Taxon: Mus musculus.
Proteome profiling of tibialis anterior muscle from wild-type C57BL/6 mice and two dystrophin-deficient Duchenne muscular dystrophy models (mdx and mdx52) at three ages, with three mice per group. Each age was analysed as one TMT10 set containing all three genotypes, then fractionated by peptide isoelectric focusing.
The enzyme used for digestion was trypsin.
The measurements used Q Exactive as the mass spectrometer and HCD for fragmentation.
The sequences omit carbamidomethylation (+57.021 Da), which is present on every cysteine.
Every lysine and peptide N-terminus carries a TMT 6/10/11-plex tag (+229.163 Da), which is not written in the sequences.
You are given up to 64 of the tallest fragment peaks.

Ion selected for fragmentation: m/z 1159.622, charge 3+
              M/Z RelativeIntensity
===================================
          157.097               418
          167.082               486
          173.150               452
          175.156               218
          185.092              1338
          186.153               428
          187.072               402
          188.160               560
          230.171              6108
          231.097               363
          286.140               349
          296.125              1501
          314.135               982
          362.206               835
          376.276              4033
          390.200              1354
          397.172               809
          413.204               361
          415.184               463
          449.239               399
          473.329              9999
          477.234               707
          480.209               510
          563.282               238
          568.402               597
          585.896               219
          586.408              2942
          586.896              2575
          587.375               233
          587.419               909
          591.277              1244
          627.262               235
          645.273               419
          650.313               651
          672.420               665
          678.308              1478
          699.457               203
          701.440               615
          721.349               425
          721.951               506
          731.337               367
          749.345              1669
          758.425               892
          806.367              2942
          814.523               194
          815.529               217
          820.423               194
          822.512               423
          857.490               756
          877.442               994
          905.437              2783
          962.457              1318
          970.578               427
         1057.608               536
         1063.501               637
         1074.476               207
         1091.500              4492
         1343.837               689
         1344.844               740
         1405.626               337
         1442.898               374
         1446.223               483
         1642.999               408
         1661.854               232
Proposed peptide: CSNSAGVGEPSETTEVTVVGDKLDIPK 99%
Calculated mass: 3475.8325 Da
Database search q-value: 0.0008
Organism: Mus musculus
Neutral mass: 3475.844 Da
Annotation: 157.097 -> GV internal | 167.082 -> PS-H2O internal | 185.092 -> PS internal | 187.072 -> GE internal | 230.171 -> whole tag | 231.097 -> ET internal | 286.140 -> VGE internal | 296.125 -> EPS-H2O internal | 314.135 -> EPS internal | 362.206 -> a1 | 376.276 -> y1 | 390.200 -> b1 | 415.184 -> PSET internal | 449.239 -> a2 | 473.329 -> y2 | 477.234 -> b2 | 563.282 -> a3 | 568.402 -> y3-H2O | 586.408 -> y3 | 591.277 -> b3 | 645.273 -> PSETTE internal | 650.313 -> a4 | 672.420 -> y8++ | 678.308 -> b4 | 699.457 -> KLDI internal | 701.440 -> y4 | 721.349 -> a5 | 721.951 -> y9++ | 731.337 -> b5-H2O | 749.345 -> b5 | 806.367 -> b6 | 814.523 -> y5 | 877.442 -> a7 | 905.437 -> b7 | 962.457 -> b8 | 1063.501 -> a9 | 1074.476 -> b9-NH3 | 1091.500 -> b9 | 1343.837 -> y8 | 1344.844 -> y8 13C | 1442.898 -> y9 | 1446.223 -> b24++